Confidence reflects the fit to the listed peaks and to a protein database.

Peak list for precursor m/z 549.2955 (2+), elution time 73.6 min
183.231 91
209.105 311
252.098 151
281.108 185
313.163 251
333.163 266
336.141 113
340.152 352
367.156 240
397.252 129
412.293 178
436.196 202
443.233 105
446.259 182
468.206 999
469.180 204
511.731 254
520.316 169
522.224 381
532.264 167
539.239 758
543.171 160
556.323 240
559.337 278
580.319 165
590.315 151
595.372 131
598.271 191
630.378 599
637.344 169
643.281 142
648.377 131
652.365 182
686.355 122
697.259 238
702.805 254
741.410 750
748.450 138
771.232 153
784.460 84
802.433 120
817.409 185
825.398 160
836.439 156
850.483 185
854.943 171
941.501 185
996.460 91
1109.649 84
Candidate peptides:
- (-17.03)-QDLQALLGKE (90%)
Modifications: cyclisation to pyroglutamate on the N-terminus
Molecular formula: C48H80N12O17
Precursor mass error: +0.0 ppm
Explained intensity: 40%
Observed mass: 1096.576 Da
Stretches of unproven order: Q1-L3, L7-E10
Fragment ions:
| m/z | ion |
|---|---|
| 468.206 | b4 |
| 539.239 | b5 |
| 741.410 | y7-NH3 |
| 630.378 | y6 |
| 522.224 | b5-NH3 |
| 340.152 | b3 |
| 559.337 | y5 |
| 446.259 | y4 |
| 412.293 | int LLGK |

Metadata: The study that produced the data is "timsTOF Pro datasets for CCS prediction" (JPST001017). The analysed material came from Escherichia coli. Experimental condition: run type: fraction series; extract: tryptic digest, SCX StageTip fractionation; fraction: SCX fraction 2. Proteins were cut into peptides with trypsin. For these measurements the instrument was timsTOF Pro.